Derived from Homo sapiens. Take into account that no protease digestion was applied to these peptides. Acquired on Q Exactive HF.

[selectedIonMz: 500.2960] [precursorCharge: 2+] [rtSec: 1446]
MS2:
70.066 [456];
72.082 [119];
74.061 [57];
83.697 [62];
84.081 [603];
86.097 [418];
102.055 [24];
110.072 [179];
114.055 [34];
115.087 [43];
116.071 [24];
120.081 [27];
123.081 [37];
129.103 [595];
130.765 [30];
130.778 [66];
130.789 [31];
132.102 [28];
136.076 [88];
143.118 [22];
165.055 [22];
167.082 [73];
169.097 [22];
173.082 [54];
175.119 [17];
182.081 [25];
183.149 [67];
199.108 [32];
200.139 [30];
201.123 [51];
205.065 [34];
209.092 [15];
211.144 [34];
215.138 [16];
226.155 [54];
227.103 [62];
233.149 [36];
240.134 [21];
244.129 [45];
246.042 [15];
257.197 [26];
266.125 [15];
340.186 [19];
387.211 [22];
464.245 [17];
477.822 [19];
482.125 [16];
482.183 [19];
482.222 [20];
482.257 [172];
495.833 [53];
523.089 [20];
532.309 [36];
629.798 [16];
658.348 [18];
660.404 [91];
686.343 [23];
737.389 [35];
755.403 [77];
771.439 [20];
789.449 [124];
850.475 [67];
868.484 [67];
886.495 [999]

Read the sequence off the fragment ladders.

From precursor m/z 500.2960 and charge 2+, the neutral mass comes to 998.577 Da.

y series, read from the C-terminus, starting from water plus a proton (19.018):
y1 132.102: +113.084 = L/I
y2 233.149: +101.047 = T
y? 532.309: +299.160 = a gap (could be L/I + W, in either order)
y? 660.404: +128.095 = K
y? 789.449: +129.045 = E
y? 886.495: +97.046 = P
Remaining mass between the last y ion and MH+: 113.09 = L/I

b ions in order from the N-terminus, measured from a proton (1.007):
b2 211.144: +210.137 = a gap (could be L/I + P, in either order)
b3 340.186: +129.042 = E
b? 868.484: +528.298 = a gap, left open
MH+ minus water minus the last b ion: 113.09 = L/I

The steps fix LPEK(299.160 Da)TL, where a mass stands for residues that they leave open. Mass does not tell L from I, so L stands for either.

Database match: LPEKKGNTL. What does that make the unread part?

299.160 = KGN (calculated 299.159)
Its calculated mass is 998.576 Da, and the precursor gives 998.577.

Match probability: 0.99
Assigned peaks: 132.102: y1 +L, 233.149: y2 +T, 532.309: y5 +KGN, 660.404: y6 +K, 789.449: y7 +E, 886.495: y8 +P, 211.144: b2 +LP, 340.186: b3 +E, 868.484: b8, 215.138: y2-H2O, 771.439: y7-H2O, 850.475: b8-H2O, 183.149: a2, 199.108: int PE-CO, 209.092: int PE-H2O, 227.103: int PE, 257.197: int KK, 70.066: imm P, 74.061: imm T, 84.081: imm K-NH3, 86.097: imm L/I, 102.055: imm E